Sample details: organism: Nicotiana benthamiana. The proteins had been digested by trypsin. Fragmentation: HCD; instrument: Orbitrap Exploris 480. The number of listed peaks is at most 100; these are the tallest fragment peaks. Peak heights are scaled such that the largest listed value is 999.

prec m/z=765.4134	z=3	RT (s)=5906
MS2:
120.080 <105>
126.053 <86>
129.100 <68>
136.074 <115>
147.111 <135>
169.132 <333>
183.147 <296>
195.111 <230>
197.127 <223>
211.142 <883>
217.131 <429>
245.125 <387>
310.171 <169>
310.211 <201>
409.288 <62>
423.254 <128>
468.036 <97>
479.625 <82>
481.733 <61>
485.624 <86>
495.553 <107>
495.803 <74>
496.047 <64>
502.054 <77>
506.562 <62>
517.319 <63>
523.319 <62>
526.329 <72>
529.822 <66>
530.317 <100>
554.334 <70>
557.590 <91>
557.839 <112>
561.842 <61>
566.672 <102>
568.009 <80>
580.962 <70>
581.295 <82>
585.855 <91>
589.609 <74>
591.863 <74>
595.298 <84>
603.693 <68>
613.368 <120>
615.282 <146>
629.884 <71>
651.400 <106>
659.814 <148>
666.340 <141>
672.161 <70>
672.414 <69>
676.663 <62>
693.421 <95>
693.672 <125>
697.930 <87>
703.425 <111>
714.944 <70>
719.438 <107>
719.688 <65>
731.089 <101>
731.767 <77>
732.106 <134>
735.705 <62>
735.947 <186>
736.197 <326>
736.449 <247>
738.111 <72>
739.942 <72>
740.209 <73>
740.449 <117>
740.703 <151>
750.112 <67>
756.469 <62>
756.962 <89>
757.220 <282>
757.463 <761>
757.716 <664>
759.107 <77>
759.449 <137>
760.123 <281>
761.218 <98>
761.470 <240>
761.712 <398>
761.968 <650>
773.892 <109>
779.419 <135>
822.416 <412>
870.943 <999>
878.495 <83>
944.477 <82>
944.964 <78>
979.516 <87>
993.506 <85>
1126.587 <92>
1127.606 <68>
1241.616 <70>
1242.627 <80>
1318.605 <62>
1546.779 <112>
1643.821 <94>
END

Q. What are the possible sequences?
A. IPVPFPPPAHDFTVLAGDLYK
Assignment confidence: 0.99

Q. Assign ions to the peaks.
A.
| m/z | ion |
|---|---|
| 147.111 | y1 |
| 310.171 | y2 |
| 423.254 | y3 |
| 595.298 | y5 |
| 666.340 | y6 |
| 779.419 | y7 |
| 878.495 | y8 |
| 1126.587 | y10 |
| 1241.616 | y11 |
| 1546.779 | y14 |
| 773.892 | y14++ |
| 1643.821 | y15 |
| 822.416 | y15++ |
| 870.943 | y16++ |
| 944.477 | y17++ |
| 211.142 | b2 |
| 310.211 | b3 |
| 554.334 | b5 |
| 129.100 | y1-H2O |
| 183.147 | a2 |
| 615.282 | int. PPPAHD |
| 120.080 | Imm-F |
| 136.074 | Imm-Y |
| 1242.627 | y11 isotope |

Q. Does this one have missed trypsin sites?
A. Count: 0.

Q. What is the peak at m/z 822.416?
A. The peak at m/z 822.416 belongs to y15++, i.e. the last 15 residues (PPAHDFTVLAGDLYK), charge 2+.